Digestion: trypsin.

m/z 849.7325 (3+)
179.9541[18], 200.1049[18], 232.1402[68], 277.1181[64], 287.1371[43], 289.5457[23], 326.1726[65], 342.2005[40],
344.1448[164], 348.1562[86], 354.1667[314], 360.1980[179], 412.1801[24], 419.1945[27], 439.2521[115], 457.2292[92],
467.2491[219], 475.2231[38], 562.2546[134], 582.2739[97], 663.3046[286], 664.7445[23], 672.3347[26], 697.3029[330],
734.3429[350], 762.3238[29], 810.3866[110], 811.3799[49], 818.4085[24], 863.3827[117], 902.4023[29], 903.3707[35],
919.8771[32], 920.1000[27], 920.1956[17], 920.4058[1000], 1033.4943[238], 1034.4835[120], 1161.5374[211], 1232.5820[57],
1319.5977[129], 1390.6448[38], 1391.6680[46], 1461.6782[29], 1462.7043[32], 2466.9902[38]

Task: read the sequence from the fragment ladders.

Taking the precursor at m/z 849.7325 with its charge of 3+, we get a neutral mass of 2546.176 Da.

y series from the C-terminal end, starting value H2O + H+ (19.018):
y2 232.1402: +213.1224 = a gap, perhaps G + R, or N + V
y3 360.1980: +128.0578 = Q
y4 475.2231: +115.0251 = D
y5 562.2546: +87.0315 = S
y6 663.3046: +101.0500 = T
y7 734.3429: +71.0383 = A
y8 863.3827: +129.0398 = E
y9 920.4058: +57.0231 = G
y10 1033.4943: +113.0885 = L/I
y11 1161.5374: +128.0431 = Q
y12 1232.5820: +71.0446 = A
y13 1319.5977: +87.0157 = S
y14 1390.6448: +71.0471 = A
y15 1461.6782: +71.0334 = A
Subtract the last y ion from the whole peptide (MH+): 1085.50 = an unresolved gap

b-ion series, N-terminus onward, starting at 1.007 (a proton):
b? 354.1667: +353.1594 = an unresolved gap
b? 467.2491: +113.0824 = L/I
b? 582.2739: +115.0248 = D
b? 697.3029: +115.0290 = D
b? 810.3866: +113.0837 = L/I

b 810.3866 plus y 1461.6782 differs from the neutral mass plus two protons by 276.13 = a gap, perhaps E + F

Partial sequence: <353.1594>LDDL<276.13>AASAQLGEATSDQ<213.1224>. I and L are not distinguished.

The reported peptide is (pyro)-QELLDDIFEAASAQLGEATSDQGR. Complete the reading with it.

The gap of 353.1594 is (pyro)-QEL, calculated 353.159.
The gap of 276.13 is FE, calculated 276.111.
The gap of 213.1224 is GR, calculated 213.123.
The peptide's calculated mass is 2546.177 Da.

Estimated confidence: confident, 99%
Marked peaks:
* 232.1402 = y2
* 360.1980 = y3
* 475.2231 = y4
* 562.2546 = y5
* 663.3046 = y6
* 734.3429 = y7
* 863.3827 = y8
* 920.4058 = y9
* 1033.4943 = y10
* 1161.5374 = y11
* 1232.5820 = y12
* 1319.5977 = y13
* 1390.6448 = y14
* 1461.6782 = y15
* 354.1667 = b3
* 467.2491 = b4
* 582.2739 = b5
* 697.3029 = b6
* 810.3866 = b7
* 902.4023 = y9-H2O
* 903.3707 = y9-NH3
* 326.1726 = a3
* 439.2521 = a4
* 277.1181 = internal FE
* 342.2005 = internal LLD
* 344.1448 = internal LDD
* 348.1562 = internal FEA
* 419.1945 = internal FEAA
* 457.2292 = internal LLDD